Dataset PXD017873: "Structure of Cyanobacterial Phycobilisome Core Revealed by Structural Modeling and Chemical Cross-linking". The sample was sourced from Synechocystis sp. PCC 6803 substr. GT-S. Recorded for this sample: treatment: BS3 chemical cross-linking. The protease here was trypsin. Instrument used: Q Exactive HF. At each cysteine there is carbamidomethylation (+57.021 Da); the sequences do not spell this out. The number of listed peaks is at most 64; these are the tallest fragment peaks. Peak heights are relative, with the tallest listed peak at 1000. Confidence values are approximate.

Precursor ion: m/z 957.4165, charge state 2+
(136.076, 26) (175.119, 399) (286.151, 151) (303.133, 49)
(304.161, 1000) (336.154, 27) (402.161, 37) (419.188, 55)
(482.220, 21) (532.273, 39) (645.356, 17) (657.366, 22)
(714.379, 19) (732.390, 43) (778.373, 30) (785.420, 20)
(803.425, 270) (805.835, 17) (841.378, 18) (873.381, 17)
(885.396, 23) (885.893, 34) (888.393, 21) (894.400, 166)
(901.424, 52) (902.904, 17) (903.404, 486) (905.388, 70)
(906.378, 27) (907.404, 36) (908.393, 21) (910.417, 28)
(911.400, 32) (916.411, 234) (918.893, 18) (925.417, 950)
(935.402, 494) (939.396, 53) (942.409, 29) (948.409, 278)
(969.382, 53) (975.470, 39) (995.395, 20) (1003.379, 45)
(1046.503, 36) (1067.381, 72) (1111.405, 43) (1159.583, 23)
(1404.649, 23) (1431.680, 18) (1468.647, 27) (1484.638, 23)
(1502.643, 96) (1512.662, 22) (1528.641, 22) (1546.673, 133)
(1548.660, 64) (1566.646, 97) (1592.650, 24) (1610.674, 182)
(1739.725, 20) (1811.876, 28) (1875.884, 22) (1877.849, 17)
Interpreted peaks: nothing assigned
Peptide call: unassigned
Observed mass: 1912.818 Da